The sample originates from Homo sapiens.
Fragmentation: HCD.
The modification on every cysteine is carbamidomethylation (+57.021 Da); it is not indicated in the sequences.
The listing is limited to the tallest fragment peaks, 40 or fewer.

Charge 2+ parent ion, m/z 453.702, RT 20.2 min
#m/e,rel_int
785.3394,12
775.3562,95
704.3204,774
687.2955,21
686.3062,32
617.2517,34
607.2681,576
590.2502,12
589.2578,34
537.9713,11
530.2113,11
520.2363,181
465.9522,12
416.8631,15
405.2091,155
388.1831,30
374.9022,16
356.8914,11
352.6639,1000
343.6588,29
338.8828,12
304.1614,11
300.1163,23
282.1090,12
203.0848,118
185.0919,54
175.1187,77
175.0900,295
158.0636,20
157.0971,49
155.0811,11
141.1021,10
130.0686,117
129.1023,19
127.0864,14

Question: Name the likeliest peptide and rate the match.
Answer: {"MAPSDTER": "99%"}

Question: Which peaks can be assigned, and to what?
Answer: 352.6639 (y6^2), 704.3204 (y6), 607.2681 (y5), 175.0900 (a2), 520.2363 (y4), 405.2091 (y3), 203.0848 (b2), 775.3562 (y7), 175.1187 (y1), 185.0919 (internal PS), 157.0971 (internal PS-CO), 589.2578 (y5-H2O), 686.3062 (y6-H2O), 388.1831 (y7^2), 343.6588 (y6-H2O^2), 300.1163 (internal PSD), 687.2955 (y6-NH3), 282.1090 (internal PSD-H2O), 304.1614 (y2), 530.2113 (internal PSDTE)